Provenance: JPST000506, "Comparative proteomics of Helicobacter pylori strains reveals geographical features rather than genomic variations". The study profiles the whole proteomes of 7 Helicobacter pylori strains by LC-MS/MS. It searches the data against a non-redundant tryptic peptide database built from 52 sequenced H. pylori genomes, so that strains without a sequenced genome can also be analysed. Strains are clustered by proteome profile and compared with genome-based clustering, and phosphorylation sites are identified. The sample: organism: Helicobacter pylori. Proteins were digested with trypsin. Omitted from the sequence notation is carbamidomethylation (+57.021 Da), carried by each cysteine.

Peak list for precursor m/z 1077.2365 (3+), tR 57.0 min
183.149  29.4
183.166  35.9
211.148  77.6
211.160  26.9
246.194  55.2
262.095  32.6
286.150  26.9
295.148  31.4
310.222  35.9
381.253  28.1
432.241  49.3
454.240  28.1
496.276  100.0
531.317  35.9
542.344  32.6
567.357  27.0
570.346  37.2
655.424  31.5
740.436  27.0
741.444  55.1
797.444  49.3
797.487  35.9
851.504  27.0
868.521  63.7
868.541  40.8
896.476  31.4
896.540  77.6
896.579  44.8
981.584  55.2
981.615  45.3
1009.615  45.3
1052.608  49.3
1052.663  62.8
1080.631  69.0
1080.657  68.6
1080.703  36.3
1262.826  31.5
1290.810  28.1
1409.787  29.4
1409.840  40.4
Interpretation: RSGGIVIGGVIAPIFFATCEDSGALPIVADVK
Estimated confidence: strong
Molecular formula: C146H237N37O43S
Theoretical neutral mass: 3228.7217 Da
Precursor mass error: -10.5 ppm
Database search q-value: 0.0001
Protein: Aconitate hydratase B (acnB, P56418)
Position in protein: 261-292
Order taken from the database: R1-V6, I7-G8, G9-V10, P13-I14, F15-L25, P26-I27, A29-K32
Fragment assignments:
183.149  29.4 ?
183.166  35.9 ?
211.148  77.6 ?
211.160  26.9 ?
246.194  55.2 ?
262.095  32.6 ?
286.150  26.9 ?
295.148  31.4 ?
310.222  35.9 ?
381.253  28.1 internal VIAP
432.241  49.3 y4
454.240  28.1 b5-NH3
496.276  100.0 internal PIVAD
531.317  35.9 y5
542.344  32.6 a6
567.357  27.0 ?
570.346  37.2 b6
655.424  31.5 ?
740.436  27.0 b8
741.444  55.1 y7
797.444  49.3 ?
797.487  35.9 ?
851.504  27.0 ?
868.521  63.7 ?
868.541  40.8 a10
896.476  31.4 ?
896.540  77.6 b10
896.579  44.8 ?
981.584  55.2 ?
981.615  45.3 ?
1009.615  45.3 b11
1052.608  49.3 y11-NH3
1052.663  62.8 a12
1080.631  69.0 ?
1080.657  68.6 b12
1080.703  36.3 ?
1262.826  31.5 ?
1290.810  28.1 b14
1409.787  29.4 ?
1409.840  40.4 ?